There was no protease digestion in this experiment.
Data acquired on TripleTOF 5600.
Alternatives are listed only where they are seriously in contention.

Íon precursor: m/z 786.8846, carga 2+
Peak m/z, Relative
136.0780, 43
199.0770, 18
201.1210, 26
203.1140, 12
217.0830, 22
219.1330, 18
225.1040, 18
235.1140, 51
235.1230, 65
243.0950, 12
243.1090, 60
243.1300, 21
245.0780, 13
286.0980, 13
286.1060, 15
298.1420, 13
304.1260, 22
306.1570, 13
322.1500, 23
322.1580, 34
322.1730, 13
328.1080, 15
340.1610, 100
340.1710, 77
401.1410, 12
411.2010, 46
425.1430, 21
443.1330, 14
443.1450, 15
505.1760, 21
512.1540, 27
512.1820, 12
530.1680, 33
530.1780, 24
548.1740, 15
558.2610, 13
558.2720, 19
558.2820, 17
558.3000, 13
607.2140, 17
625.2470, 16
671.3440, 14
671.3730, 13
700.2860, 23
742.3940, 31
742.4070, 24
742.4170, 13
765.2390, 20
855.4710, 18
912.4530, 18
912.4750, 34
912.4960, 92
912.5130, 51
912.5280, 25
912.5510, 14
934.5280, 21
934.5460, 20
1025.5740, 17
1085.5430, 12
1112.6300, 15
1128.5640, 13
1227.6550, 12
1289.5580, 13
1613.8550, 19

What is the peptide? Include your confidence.
EDTDSIGLALFAPHS, probability 99%

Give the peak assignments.
243.1090 y(2)+; 340.1610 y(3)+; 411.2010 y(4)+; 558.2720 y(5)+; 671.3440 y(6)+; 742.3940 y(7)+; 855.4710 y(8)+; 912.4960 y(9)+; 1025.5740 y(10)+; 1112.6300 y(11)+; 1227.6550 y(12)+; 245.0780 b(2)+; 548.1740 b(5)+; 322.1500 y(3)-H2O+; 328.1080 b(3)-H2O+; 443.1450 b(4)-H2O+; 530.1680 b(5)-H2O+; 700.2860 b(7)-H2O+; 217.0830 a(2)+; 306.1570 int. APH